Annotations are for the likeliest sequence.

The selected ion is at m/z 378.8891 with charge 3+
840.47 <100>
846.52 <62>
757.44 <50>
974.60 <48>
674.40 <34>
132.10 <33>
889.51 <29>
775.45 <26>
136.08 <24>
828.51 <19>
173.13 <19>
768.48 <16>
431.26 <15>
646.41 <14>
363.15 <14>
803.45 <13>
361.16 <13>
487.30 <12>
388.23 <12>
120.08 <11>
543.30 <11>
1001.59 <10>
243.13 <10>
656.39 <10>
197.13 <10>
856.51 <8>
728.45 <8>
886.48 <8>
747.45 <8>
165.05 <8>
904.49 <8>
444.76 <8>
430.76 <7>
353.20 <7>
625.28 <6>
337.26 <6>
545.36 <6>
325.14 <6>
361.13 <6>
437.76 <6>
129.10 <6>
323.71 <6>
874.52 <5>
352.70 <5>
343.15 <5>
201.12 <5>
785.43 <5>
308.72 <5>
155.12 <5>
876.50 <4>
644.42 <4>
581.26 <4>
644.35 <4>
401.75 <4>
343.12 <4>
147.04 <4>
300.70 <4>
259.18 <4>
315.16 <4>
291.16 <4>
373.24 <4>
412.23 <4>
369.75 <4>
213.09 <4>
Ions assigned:
y1 +L	132.10
b4	545.36
b5 +E	674.40
b6 +T	775.45
b6^2+	388.23
b7 +V	874.52
b7^2+	437.76
y2-H2O	243.13
b5-H2O	656.39
b6-H2O	757.44
b7-H2O	856.51
a5	646.41
a6	747.45
a7	846.52
immonium F	120.08
Peptide: RKFLETVEL (confidence 99%)
Modified residues: none
Molecular formula: C52H87N13O15
Share of listed intensity explained: 36%
Bond coverage: 5 of 8
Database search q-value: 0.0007
Protein match: Large ribosomal subunit protein uL1 (RPL10A, P62906)
Protein positions: 26-34
Species: Homo sapiens
Measured neutral mass: 1133.645 Da
Stretches of unproven order: R1-L4

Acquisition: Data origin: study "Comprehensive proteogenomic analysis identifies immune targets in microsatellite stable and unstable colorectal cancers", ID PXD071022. Sample origin: Homo sapiens. The sample: material: primary tumor tissue (colon); clinical group: colorectal adenocarcinoma; extract: HLA class I peptides (W6/32 immunoprecipitation). No protease digestion was performed before the peptides were measured. Run on Orbitrap Ascend.